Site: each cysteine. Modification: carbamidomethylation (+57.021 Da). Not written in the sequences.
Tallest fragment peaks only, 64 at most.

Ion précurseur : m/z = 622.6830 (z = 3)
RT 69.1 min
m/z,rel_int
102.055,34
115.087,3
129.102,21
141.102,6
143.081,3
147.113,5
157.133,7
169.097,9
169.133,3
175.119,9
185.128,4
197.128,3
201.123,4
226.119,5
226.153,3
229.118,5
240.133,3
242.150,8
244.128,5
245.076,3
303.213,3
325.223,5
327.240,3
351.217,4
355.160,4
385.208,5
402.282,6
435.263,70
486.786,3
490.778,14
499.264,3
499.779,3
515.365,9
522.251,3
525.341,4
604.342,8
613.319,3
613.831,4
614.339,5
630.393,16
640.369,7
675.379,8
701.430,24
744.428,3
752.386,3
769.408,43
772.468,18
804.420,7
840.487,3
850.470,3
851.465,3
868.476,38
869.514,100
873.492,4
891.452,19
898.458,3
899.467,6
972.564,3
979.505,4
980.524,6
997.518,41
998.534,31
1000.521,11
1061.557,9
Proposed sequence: KPVSIDEVEPAADIVKR, almost certain
Monoisotopic mass: 1865.0258 Da | Mass error: +0.7 ppm | Matched intensity: 73% | Backbone bonds with an ion: 14 of 16 | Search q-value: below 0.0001
Labelled peaks: y8 (869.514), y8(2+) (435.263), b7 (769.408), b9 (997.518), b8 (868.476), imm(E) (102.055), y6 (701.430), y7 (772.468), y5 (630.393), y9-H2O(2+) (490.778), y1 (175.119), y4 (515.365), PA internal (169.097), b6 (640.369), y3 (402.282), PA-CO internal (141.102), ID internal (229.118), b7(2+) (385.208), b3 (325.223), b9-H2O (979.505), SI internal (201.123), PAAD internal (355.160), y6(2+) (351.217), b5 (525.341), PV-CO internal (169.133), b9(2+) (499.264), y9(2+) (499.779), PAA internal (240.133), DE internal (245.076), b7-NH3 (752.386), a8 (840.487), AA internal (143.081), AA-CO internal (115.087), PV internal (197.128), y2 (303.213), b8-H2O (850.470), b2 (226.153)

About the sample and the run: Proteolysis: trypsin. The instrument in this experiment was Orbitrap Exploris 480; ions were fragmented by HCD.